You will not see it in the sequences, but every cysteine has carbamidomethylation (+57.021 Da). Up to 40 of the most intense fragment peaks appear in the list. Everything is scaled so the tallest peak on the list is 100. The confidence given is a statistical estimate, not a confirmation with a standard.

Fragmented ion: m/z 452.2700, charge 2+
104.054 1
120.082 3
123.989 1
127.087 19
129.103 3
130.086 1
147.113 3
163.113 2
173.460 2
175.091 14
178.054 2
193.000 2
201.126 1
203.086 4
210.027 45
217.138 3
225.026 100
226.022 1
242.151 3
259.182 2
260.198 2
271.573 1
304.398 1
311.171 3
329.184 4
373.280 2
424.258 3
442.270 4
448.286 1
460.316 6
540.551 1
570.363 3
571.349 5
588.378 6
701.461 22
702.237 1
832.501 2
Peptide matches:
1. AMLQSLLK | 0.99
Elemental formula: C40H74N10O11S; Precursor mass error: -0.5 ppm; Explained intensity: 30%; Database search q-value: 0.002; Observed mass: 902.525 Da; Peptide ends: one end was not made by the enzyme; Order not fixed by the main ion series: none
Peak annotations:
701.461	y6
175.091	a2
588.378	y5
460.316	y4
571.349	y5-NH3
203.086	b2
329.184	internal LQS
442.270	internal LQSL
129.103	y1-H2O
311.171	internal LQS-H2O
147.113	y1
570.363	y5-H2O
373.280	y3
260.198	y2
832.501	y7
130.086	y1-NH3
104.054	M immonium

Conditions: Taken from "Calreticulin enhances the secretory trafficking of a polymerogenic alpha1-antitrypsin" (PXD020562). The sample material stems from Homo sapiens. Recorded for this sample: strain: Huh7.5; material: hepatoma cells; treatment: transfected with eYFP-ATZ; extract: GFP-Trap pull-down of eYFP-ATZ. Digestion protease: trypsin. Ions fragmented via HCD.